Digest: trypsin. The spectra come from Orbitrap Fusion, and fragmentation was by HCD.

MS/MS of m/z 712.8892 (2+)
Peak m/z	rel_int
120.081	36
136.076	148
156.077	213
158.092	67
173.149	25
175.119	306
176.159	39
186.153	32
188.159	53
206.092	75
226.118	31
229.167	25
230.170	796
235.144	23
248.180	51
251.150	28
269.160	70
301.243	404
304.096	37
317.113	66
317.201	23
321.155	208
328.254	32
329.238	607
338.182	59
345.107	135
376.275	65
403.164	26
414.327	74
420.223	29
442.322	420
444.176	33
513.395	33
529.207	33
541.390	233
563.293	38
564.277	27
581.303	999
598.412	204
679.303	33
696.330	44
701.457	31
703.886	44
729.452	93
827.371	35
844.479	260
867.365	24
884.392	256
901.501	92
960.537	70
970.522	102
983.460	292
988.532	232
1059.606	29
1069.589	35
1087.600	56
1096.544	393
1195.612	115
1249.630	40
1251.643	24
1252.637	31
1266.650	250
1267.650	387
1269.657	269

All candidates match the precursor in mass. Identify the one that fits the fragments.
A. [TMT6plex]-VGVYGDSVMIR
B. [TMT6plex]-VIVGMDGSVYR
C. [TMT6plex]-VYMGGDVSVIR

Best fit: B
Matched b and y ions stand at 3 for A, 17 for B and 3 for C.

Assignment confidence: 99%
Matched peaks:
- 175.119: y1
- 338.182: y2
- 581.303: y5
- 696.330: y6
- 827.371: y7
- 884.392: y8
- 983.460: y9
- 1096.544: y10
- 329.238: b1
- 442.322: b2
- 541.390: b3
- 598.412: b4
- 729.452: b5
- 844.479: b6
- 901.501: b7
- 988.532: b8
- 1087.600: b9
- 158.092: y1-NH3
- 321.155: y2-NH3
- 420.223: y3-NH3
- 563.293: y5-H2O
- 564.277: y5-NH3
- 679.303: y6-NH3
- 867.365: y8-NH3
- 970.522: b8-H2O
- 1069.589: b9-H2O
- 301.243: a1
- 414.327: a2
- 513.395: a3
- 701.457: a5
- 960.537: a8
- 1059.606: a9
- 703.886: p-H2O^2
- 304.096: internal GMD
- 403.164: internal VGMD
- 136.076: immonium Y
- 230.170: cleaved tag